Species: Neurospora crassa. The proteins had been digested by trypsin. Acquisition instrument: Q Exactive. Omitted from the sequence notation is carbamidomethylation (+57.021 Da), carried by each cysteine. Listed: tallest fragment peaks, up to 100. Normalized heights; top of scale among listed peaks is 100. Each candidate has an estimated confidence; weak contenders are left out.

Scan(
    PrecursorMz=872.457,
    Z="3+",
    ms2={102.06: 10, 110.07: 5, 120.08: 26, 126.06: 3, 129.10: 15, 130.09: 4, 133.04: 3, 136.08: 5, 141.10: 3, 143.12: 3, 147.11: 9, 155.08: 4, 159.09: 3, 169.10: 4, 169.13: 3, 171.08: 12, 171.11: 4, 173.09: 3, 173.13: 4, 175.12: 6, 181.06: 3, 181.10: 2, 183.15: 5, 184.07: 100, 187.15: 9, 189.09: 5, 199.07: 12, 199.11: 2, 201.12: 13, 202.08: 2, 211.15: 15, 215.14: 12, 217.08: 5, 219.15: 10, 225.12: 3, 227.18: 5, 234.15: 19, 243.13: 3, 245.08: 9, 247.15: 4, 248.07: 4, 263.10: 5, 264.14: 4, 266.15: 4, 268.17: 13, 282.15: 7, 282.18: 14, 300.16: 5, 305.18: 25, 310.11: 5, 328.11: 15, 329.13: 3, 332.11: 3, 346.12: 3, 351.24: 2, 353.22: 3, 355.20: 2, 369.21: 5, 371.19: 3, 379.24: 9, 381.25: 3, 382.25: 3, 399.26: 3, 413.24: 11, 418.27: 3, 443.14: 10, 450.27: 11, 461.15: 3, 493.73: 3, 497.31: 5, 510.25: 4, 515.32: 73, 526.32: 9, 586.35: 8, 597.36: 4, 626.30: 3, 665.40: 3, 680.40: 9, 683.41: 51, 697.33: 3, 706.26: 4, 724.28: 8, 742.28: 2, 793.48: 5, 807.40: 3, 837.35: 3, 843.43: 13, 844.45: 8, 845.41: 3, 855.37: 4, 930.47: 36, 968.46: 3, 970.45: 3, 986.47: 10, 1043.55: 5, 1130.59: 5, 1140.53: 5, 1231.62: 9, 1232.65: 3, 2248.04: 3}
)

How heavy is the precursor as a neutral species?
Neutral mass = 3 × (m/z − 1.00728) = 2614.349 Da.

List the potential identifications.
ESEDPTTLIATLLTSLSCPAPLASK (prob. 0.99)

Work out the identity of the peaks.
{"y5": 515.32, "y7": 683.41, "y9": 930.47, "y3": 305.18, "y2": 234.15, "y1-H2O": 129.10, "b3-H2O": 328.11, "int PL": 211.15, "int APL": 282.18, "y8": 843.43, "y4-NH3++": 201.12, "int TL": 215.14, "b2-H2O": 199.07, "int PTTL": 413.24, "int PAPLA": 450.27, "b4-H2O": 443.14, "b9": 986.47, "a1": 102.06, "y1": 147.11, "y12": 1231.62, "int ED": 245.08, "int PTTLI": 526.32, "int PAPL": 379.24, "int TL-CO": 187.15, "y6": 586.35, "int PLAS": 369.21, "int PTT": 300.16, "y11": 1130.59, "int LI": 227.18, "int PL-CO": 183.15, "y5-H2O": 497.31, "y10": 1043.55, "b11-H2O": 1140.53, "a2": 189.09, "b2": 217.08, "int AT-H2O": 155.08, "int SC": 248.07, "b8-H2O": 855.37, "int PA": 169.10, "int PT-CO": 171.11, "int PAP": 266.15, "y1-NH3": 130.09, "y4": 418.27, "b9-H2O": 968.46, "int PA-CO": 141.10, "int AT": 173.09, "b4": 461.15, "imm C(cam)": 133.04, "int APLA": 353.22, "int TLIA": 399.26, "int SED": 332.11, "int CPA": 329.13, "y7-H2O": 665.40, "b3": 346.12, "b7-H2O": 742.28, "int PT": 199.11, "int PT-H2O": 181.10}

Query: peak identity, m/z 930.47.
Assignment for m/z 930.47: y9, i.e. the last 9 residues (SCPAPLASK), charge 1+.

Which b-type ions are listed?
b2, b3, b4 and b9.

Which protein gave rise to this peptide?
HD domain-containing protein (NCU01340, Q1K7T6), residues 75 to 99.

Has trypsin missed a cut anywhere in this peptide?
Count: 0.